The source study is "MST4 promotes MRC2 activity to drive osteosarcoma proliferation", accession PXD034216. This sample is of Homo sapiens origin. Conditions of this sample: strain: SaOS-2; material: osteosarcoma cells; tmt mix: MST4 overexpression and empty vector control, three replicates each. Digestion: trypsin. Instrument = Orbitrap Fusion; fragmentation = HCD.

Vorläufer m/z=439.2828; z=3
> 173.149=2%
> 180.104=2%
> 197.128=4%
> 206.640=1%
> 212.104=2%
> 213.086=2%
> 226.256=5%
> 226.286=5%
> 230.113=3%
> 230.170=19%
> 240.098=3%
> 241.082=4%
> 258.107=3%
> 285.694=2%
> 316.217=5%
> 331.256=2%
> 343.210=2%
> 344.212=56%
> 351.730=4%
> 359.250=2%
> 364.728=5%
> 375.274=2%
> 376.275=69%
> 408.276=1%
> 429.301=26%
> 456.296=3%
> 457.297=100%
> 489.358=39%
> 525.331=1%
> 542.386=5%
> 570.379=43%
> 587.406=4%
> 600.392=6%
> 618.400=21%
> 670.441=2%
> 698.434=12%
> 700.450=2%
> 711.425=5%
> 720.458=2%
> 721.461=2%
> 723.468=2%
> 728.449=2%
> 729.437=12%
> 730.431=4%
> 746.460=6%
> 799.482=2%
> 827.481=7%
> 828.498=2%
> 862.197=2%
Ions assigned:
b2 457.297
y1 376.275
b1 344.212
b3 570.379
y2 489.358
a2 429.301
y3 618.400
intact tag 230.170
b4 698.434
y4-NH3 729.437
b5 827.481
y3-H2O 600.392
y4 746.460
a1 316.217
a3 542.386
y4-H2O++ 364.728
internal-QE-CO 230.113
internal-QE 258.107
internal-QE-H2O 240.098
a4 670.441
y4-H2O 728.449
a5 799.482
y1-NH3 359.250
Peptide matches:
1. (tmt)-NLLQELK(tmt) (prob. 0.99)
Modifications: a TMT 6/10/11-plex tag on the N-terminus and a TMT 6/10/11-plex tag on K7 | Intensity explained: 87% | Bonds covered: 6 of 6 | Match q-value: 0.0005 | From protein: Structural maintenance of chromosomes protein 4 (SMC4, Q9NTJ3) | Protein positions: 992-998 | Taxon: Homo sapiens | Neutral mass: 1314.827 Da